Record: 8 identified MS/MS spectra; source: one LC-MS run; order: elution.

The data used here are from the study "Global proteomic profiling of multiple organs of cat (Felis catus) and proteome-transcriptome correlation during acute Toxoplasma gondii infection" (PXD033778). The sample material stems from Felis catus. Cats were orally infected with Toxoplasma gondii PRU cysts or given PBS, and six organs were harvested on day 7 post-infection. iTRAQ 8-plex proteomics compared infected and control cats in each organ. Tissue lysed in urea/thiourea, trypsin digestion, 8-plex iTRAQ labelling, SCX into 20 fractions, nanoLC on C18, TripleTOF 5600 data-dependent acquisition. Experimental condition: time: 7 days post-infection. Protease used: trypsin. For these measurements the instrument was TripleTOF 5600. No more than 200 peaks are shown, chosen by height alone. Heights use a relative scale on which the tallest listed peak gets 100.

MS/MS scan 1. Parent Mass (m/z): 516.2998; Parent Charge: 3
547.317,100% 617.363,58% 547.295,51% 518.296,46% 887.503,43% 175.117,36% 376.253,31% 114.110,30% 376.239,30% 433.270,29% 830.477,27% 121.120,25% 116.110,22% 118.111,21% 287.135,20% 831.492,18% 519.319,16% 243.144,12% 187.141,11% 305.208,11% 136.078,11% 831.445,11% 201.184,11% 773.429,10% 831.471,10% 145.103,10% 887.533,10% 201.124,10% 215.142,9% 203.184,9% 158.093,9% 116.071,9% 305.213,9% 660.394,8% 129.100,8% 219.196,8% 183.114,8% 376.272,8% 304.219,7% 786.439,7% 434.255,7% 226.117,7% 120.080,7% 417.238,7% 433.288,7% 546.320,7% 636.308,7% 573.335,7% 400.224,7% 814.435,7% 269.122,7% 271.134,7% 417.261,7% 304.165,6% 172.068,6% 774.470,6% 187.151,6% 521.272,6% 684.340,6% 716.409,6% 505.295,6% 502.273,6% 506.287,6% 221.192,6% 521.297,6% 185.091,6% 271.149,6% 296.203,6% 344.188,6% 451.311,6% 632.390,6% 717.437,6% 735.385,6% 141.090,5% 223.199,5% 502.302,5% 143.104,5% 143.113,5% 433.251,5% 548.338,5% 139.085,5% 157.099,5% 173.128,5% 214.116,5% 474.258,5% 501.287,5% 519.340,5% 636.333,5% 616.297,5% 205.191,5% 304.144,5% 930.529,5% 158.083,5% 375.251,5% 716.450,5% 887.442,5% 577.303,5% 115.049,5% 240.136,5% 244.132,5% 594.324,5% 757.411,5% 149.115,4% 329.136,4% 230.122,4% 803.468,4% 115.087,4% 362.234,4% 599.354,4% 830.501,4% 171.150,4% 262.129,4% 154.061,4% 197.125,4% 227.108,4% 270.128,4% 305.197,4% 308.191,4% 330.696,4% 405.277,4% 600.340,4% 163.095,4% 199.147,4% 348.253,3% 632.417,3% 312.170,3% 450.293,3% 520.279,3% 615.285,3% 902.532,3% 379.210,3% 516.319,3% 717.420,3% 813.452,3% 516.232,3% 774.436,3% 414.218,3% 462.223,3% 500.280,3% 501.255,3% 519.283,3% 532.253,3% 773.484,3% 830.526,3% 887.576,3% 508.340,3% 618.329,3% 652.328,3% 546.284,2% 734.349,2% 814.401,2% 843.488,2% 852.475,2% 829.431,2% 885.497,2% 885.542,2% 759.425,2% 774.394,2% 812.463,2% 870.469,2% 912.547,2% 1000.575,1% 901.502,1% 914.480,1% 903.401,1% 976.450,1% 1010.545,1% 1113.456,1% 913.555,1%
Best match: [iTRAQ8plex]-AGNLGGGVVTIER
Est. probability: 99%
Next best: none close
From protein: Large ribosomal subunit protein eL22 (RPL22, A0ABI8AE62)
Peak identities:
b3 547.32
y5 617.36
y4 518.30
y9 887.50
y1 175.12
b1 376.25
reporter 114.11
b2 433.27
y8 830.48
reporter 121.12
reporter 116.11
reporter 118.11
y2-17 287.14
a3 519.32
internal VT 201.12
y1-17 158.09
whole tag 305.21
b4 660.39
internal VT-18 183.11
y3 417.24
y3-17 400.22
b7-17 814.44
y2 304.17
internal GV 157.10
internal VT-28 173.13
b8 930.53
internal GG 115.05
b6-17 757.41
y5-18 599.35
a2 405.28
y5-17 600.34
a1 348.25
b7-18 813.45
y4-18 500.28
y8-18 812.46
y9-17 870.47
y10 1000.58

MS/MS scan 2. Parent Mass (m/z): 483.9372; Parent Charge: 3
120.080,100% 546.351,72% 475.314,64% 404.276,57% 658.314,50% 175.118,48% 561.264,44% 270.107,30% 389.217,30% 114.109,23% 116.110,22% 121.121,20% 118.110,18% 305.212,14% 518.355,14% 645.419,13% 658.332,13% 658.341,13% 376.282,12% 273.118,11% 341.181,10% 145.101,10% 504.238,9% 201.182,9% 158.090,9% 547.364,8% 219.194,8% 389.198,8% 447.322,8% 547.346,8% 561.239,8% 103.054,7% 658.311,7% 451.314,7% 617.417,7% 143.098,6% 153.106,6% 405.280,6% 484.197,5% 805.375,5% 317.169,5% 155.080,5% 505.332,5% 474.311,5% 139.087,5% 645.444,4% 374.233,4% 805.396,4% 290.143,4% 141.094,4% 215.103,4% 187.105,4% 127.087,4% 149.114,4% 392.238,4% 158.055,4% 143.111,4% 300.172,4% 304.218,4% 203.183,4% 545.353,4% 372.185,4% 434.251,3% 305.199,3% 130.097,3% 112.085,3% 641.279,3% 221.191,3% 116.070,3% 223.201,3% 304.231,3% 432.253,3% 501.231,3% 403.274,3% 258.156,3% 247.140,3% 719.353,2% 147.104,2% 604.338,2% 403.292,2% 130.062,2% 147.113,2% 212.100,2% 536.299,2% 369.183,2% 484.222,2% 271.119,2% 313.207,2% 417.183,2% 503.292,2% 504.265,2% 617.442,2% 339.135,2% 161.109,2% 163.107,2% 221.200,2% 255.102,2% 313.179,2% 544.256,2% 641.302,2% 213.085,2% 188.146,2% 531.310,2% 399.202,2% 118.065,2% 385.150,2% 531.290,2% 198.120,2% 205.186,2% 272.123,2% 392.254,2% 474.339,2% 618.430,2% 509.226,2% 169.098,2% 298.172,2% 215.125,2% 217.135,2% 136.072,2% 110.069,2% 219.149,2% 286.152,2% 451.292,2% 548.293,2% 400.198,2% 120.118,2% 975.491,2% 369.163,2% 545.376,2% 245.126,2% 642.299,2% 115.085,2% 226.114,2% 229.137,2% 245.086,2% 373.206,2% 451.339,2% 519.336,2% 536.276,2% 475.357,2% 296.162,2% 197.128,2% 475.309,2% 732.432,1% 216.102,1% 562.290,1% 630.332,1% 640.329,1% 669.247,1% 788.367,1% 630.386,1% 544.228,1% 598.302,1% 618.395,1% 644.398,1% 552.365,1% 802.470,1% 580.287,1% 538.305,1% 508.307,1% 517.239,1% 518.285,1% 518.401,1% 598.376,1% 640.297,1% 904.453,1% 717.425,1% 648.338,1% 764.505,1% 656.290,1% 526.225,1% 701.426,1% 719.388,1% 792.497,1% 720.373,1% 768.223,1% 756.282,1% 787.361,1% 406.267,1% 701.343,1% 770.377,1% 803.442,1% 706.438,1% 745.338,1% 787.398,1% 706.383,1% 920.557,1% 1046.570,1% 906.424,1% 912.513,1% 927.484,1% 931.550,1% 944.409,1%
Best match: [iTRAQ8plex]-VAAVFPGDVDR
Est. probability: 99%
Next best: none close
From protein: Alpha-1,4 glucan phosphorylase (PYGM, A0ABI8AR59)
Peak identities:
b3 546.35
b2 475.31
b1 404.28
y6 658.31
y1 175.12
y5 561.26
internal PGD 270.11
y3 389.22
reporter 114.11
reporter 116.11
reporter 121.12
reporter 118.11
whole tag 305.21
a3 518.36
b4 645.42
a1 376.28
y2-17 273.12
y4 504.24
y1-17 158.09
a2 447.32
b1 iso1 405.28
internal PGDVD 484.20
y7 805.38
internal PG 155.08
y2 290.14
internal DV 215.10
internal DV-28 187.11
internal PG-28 127.09
y3-17 372.19
Imm-R-17 112.09
y6-17 641.28
internal VF 247.14
internal GDV 272.12
internal VF-28 219.15
reporter 120.12
y9 975.49
internal FP 245.13
y7-17 788.37
y5-17 544.23
y6-18 640.30
y8 904.45
b5 792.50
y7-18 787.36

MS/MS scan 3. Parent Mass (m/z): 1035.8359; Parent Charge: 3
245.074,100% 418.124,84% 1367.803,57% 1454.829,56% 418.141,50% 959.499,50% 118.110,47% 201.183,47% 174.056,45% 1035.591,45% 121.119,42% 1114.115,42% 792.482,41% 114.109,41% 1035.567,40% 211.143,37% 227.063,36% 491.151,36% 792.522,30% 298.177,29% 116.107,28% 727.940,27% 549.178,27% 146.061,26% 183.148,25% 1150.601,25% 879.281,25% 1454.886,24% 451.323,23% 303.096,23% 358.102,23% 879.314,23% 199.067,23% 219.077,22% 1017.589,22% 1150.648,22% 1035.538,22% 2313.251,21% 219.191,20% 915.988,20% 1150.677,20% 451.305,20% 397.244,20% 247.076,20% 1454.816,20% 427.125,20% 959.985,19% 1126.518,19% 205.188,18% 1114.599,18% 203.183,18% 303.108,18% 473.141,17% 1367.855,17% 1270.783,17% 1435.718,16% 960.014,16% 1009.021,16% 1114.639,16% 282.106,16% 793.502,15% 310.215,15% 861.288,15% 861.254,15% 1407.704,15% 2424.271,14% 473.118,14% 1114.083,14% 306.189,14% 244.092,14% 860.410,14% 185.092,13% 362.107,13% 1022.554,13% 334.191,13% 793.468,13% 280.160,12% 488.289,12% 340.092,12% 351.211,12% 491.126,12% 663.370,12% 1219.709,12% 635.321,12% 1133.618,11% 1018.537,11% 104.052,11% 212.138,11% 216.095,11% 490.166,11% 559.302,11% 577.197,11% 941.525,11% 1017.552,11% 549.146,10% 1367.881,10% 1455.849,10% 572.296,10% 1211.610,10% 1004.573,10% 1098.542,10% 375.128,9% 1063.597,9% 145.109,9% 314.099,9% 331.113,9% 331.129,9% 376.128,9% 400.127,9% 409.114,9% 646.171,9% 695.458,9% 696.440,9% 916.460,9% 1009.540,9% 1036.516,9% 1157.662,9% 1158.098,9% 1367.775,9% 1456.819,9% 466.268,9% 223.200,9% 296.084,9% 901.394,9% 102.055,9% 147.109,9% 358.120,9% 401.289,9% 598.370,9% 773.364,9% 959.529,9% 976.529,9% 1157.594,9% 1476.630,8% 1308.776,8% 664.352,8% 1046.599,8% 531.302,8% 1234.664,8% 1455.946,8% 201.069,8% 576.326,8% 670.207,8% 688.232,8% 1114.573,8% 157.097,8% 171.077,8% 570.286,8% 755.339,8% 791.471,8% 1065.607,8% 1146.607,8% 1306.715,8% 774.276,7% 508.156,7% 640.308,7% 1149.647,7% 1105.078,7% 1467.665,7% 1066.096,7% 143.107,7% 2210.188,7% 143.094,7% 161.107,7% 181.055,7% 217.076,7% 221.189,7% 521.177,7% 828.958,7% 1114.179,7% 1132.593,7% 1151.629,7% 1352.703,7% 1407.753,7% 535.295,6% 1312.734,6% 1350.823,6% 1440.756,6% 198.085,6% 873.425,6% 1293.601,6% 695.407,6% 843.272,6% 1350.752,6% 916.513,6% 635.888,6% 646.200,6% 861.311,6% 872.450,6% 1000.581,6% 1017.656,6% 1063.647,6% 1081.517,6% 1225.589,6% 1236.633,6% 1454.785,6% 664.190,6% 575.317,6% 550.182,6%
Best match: [Acetyl]-MEDMDQSPLVSSSSDSPPRPQPPFK[iTRAQ8plex]
Est. probability: 99%
Next best: none close
From protein: Reticulon (RTN4, A0ABI7VS56)
Peak identities:
b3 418.12
y9 1367.80
y10 1454.83
y15^2 959.50
reporter 118.11
b1 174.06
reporter 121.12
y18^2 1114.12
y4 792.48
reporter 114.11
internal SPL 298.18
reporter 116.11
b4 549.18
a1 146.06
b7 879.28
y1 451.32
b2 303.10
y6 1017.59
y14^2 915.99
internal SPLV 397.24
y16^2 1009.02
b7-18 861.29
y20-18 2424.27
internal PPR 351.21
Imm-M 104.05
internal MDQ 375.13
b5-18 646.17
y19^2 iso1 1158.10
Imm-E 102.06
y19^2 1157.59
y18-18^2 1105.08
y18-17 2210.19
y12^2 828.96
y9-17 1350.75
y8^2 635.89
y13^2 872.45
y6-17 1000.58
b5 664.19
b4 iso1 550.18

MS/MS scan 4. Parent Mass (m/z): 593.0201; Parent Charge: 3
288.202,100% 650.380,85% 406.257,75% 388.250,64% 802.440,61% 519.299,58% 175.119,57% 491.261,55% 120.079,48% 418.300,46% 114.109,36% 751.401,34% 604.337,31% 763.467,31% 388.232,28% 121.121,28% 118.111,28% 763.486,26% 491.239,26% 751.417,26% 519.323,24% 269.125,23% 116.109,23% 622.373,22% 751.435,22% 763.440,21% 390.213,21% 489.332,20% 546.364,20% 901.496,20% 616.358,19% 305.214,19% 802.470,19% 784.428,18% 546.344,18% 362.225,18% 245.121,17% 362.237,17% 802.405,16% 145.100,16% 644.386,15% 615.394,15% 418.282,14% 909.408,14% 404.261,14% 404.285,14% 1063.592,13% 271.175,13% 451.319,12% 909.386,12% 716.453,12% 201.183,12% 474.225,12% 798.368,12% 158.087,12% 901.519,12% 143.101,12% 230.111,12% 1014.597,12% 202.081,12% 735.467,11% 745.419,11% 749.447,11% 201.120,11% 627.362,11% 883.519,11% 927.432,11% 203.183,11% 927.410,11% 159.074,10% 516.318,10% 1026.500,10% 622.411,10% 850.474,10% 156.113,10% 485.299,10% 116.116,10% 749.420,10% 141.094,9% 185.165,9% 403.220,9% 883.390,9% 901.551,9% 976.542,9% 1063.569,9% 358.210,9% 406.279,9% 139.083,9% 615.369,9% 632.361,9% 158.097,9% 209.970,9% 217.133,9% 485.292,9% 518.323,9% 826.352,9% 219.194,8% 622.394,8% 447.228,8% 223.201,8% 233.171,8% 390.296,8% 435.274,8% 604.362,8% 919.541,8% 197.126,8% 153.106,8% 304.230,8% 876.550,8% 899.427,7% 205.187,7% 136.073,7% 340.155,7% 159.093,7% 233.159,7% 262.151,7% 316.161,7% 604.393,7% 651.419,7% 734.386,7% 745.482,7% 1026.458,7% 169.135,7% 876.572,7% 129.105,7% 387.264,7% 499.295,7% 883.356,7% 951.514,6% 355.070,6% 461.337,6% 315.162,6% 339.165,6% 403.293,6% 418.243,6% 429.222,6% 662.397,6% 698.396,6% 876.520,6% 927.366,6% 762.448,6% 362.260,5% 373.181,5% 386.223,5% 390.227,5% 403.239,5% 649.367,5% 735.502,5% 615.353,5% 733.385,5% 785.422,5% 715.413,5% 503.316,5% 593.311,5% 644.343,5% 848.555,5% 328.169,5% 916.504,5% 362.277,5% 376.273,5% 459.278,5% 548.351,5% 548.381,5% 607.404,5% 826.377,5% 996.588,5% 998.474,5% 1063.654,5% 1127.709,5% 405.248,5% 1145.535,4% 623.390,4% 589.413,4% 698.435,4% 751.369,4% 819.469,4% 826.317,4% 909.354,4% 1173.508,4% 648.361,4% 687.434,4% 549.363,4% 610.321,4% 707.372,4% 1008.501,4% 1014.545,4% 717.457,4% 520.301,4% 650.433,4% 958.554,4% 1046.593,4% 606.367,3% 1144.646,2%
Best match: [iTRAQ8plex]-TPFLLVGTQIDLR
Est. probability: 99%
Next best: none close
From protein: Cell division control protein 42 homolog (CDC42, A0ABI8AKJ9)
Peak identities:
y2 288.20
b3 650.38
b1 406.26
y7 802.44
y1 175.12
reporter 114.11
b4 763.47
reporter 121.12
reporter 118.11
reporter 116.11
whole tag 305.21
y7-18 784.43
y2-17 271.18
y8 901.52
y9 1014.60
a4 735.47
y6 745.42
y4 516.32
b2-18 485.30
reporter 116.12
internal PFL 358.21
b3-18 632.36
a3 622.39
b5 876.55
y4-17 499.30
b2 503.32
a5 848.56
y9-18 996.59

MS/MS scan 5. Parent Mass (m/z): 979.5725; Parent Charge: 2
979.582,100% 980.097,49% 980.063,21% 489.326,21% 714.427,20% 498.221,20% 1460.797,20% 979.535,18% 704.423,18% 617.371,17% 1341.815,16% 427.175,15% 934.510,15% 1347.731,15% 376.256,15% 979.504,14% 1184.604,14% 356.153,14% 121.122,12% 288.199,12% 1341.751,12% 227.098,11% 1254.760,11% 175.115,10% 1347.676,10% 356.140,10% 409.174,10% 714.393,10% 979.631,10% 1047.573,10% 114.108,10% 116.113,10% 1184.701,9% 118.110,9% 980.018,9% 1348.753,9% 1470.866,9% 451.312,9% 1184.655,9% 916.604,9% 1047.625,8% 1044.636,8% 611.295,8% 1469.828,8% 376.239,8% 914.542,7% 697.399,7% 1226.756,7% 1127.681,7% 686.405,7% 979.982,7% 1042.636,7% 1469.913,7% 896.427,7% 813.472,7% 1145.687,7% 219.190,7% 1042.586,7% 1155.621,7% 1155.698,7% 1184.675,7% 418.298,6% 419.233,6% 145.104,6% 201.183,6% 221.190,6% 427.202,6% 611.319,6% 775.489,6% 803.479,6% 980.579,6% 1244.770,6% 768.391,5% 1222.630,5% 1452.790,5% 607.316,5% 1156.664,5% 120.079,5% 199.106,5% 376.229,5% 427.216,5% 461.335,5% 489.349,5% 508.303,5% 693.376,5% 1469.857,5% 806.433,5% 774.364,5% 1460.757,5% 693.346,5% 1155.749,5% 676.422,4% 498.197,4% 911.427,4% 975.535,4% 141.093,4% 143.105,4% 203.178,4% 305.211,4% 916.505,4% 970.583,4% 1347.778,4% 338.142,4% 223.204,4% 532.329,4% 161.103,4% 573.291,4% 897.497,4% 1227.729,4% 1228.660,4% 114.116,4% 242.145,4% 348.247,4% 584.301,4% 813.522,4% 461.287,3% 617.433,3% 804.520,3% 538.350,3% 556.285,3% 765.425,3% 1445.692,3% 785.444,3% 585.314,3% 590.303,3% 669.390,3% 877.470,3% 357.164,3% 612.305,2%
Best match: [iTRAQ8plex]-ALQSVLQTVPLSELR
Est. probability: 90%
Next best: none close
From protein: 26S proteasome non-ATPase regulatory subunit 5 (PSMD5, A0ABI7X074)
Peak identities:
precursor^2 979.58
b2 489.33
y6 714.43
b4 704.42
y5 617.37
b10 1341.82
b1 376.26
reporter 121.12
y2 288.20
y12 1341.75
y11 1254.76
reporter 114.11
reporter 116.11
reporter 118.11
b7 1044.64
y13 1469.83
y8 914.54
y6-17 697.40
b9-18 1226.76
b8-18 1127.68
b4-18 686.41
y7 813.47
b8 1145.69
y9 1042.59
b5 803.48
b9 1244.77
y13-17 1452.79
internal PLSE 427.22
a2 461.34
whole tag 305.21
precursor-18^2 970.58
y8-17 897.50
b9-17 1227.73
reporter 114.12

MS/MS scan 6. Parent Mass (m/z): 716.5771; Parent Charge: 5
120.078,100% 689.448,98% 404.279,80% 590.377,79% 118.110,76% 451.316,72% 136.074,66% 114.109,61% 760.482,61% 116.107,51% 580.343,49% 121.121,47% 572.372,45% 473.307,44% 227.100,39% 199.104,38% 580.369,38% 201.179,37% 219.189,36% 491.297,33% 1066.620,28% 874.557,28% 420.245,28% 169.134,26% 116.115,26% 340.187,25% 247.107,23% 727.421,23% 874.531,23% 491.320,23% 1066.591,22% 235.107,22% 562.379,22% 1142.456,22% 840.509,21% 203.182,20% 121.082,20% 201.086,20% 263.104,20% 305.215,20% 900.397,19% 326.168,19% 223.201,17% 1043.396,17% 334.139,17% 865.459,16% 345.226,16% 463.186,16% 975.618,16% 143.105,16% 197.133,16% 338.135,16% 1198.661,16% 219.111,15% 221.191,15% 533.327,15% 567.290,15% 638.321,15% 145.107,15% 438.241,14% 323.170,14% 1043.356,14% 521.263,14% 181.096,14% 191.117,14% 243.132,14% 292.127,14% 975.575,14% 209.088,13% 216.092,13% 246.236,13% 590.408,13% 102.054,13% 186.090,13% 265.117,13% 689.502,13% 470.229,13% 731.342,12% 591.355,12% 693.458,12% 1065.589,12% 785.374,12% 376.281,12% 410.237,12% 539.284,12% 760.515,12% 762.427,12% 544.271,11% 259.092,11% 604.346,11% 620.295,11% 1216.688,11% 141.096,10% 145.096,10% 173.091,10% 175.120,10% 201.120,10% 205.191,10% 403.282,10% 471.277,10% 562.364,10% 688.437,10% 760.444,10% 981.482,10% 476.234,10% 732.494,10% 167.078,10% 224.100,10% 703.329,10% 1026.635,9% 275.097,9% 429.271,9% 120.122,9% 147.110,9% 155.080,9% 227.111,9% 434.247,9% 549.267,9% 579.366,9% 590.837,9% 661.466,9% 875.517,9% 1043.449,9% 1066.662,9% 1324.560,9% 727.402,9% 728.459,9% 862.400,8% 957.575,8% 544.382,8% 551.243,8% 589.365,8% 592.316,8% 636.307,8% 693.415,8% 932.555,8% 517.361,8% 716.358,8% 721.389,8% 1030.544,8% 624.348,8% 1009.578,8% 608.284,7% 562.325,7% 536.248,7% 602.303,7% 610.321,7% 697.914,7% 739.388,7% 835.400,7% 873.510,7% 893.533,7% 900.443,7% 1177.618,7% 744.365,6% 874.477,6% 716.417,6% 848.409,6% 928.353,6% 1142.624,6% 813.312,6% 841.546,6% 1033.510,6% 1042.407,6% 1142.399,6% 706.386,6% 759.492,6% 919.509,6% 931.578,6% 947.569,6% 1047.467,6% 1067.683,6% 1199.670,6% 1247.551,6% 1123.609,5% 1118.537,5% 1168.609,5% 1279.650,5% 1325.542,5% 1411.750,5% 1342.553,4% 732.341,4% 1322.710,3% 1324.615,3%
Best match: [iTRAQ8plex]-VSVVANTPSGPVEAFDFAEYQPELFEK[iTRAQ8plex]
Est. probability: 99%
Next best: none close
From protein: Collagen type VI alpha 3 chain (COL6A3, A0ABI7X184)
Peak identities:
b4 689.45
b1 404.28
b3 590.38
reporter 118.11
y1 451.32
Imm-Y 136.07
reporter 114.11
b5 760.48
reporter 116.11
reporter 121.12
b3-18 572.37
b2-18 473.31
y2 580.37
y6 1066.62
reporter 116.12
internal PEL 340.19
y3 727.42
b6 874.53
b2 491.32
a3 562.38
y4 840.51
internal PVE 326.17
internal AFD 334.14
b10-18 1198.66
b7 975.58
Imm-E 102.05
a1 376.28
internal PVEAF 544.27
b10 1216.69
a5 732.49
reporter 120.12
b7-18 957.58
y7-17 1177.62
b9-17 1142.62
b10-18 iso1 1199.67

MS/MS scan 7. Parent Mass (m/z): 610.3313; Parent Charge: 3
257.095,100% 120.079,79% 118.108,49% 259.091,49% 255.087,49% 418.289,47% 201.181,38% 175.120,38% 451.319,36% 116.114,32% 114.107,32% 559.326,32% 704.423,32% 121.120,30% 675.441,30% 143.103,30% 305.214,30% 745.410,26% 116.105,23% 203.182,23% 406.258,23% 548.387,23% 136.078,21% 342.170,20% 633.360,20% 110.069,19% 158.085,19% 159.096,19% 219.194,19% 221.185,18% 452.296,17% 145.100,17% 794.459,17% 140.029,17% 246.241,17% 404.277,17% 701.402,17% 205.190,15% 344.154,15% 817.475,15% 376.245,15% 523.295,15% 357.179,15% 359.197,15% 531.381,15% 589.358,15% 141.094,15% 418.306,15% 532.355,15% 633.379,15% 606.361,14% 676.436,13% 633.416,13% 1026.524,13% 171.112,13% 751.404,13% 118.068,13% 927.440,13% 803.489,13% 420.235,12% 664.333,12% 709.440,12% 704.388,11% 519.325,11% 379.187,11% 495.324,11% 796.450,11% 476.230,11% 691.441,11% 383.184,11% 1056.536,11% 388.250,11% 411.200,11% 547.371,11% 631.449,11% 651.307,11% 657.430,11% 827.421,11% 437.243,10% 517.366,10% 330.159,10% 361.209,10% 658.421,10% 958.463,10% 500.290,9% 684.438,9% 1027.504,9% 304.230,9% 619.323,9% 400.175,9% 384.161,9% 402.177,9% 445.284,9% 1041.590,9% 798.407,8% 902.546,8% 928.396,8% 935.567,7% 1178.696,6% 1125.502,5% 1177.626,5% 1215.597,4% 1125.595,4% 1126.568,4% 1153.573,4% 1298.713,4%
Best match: [iTRAQ8plex]-TINAVVEFFQSNR
Est. probability: 90%
Next best: none close
From protein: Vacuolar protein sorting 13 homolog C (VPS13C, A0ABI7ZRU8)
Peak identities:
reporter 118.11
y1 175.12
reporter 116.11
reporter 114.11
b4 704.42
reporter 121.12
whole tag 305.21
reporter 116.11
b1 406.26
b3 633.38
y7 927.44
b5 803.49
y5 651.31
b6 902.55
b8 1178.70

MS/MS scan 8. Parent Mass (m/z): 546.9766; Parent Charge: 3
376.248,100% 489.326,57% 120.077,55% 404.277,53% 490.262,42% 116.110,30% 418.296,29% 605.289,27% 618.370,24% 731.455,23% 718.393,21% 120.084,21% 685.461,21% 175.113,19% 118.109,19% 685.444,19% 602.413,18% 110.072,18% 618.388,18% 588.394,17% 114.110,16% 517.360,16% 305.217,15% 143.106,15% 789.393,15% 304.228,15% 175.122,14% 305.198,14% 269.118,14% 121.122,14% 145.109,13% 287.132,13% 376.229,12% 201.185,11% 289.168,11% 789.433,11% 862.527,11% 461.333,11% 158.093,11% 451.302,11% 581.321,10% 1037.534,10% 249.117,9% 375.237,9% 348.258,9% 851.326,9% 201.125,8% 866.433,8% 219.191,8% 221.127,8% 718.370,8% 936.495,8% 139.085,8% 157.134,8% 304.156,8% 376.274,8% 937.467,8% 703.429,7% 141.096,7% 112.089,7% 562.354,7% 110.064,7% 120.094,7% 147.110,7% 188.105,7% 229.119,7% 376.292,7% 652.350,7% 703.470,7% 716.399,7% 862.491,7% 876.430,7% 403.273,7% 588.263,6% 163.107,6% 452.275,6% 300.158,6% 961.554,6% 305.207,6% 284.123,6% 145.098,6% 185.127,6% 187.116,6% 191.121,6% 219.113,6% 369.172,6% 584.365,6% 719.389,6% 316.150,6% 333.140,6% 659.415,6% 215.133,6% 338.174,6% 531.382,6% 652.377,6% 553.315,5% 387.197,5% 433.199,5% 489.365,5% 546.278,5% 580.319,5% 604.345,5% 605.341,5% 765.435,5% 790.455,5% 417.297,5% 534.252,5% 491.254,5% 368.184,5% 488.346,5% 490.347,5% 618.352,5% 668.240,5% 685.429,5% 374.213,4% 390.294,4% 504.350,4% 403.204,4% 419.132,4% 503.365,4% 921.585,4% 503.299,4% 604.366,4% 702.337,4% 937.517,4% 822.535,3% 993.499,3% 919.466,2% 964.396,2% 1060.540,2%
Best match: [iTRAQ8plex]-AILTFALDSVER
Est. probability: 90%
Next best: none close
From protein: Exosome component 5 (EXOSC5, A0ABI7XBL5)
Peak identities:
b1 376.25
b2 489.33
y4 490.26
reporter 116.11
y5 605.29
b4-18 685.46
reporter 118.11
b3 602.41
reporter 114.11
y1 175.12
reporter 121.12
y2-17 287.13
a2 461.33
y1-17 158.09
y9 1037.53
a1 348.26
y6 718.37
y8 936.50
y2 304.16
b4 703.47
y5-17 588.26
internal LDS 316.15
b6 921.59
y8-17 919.47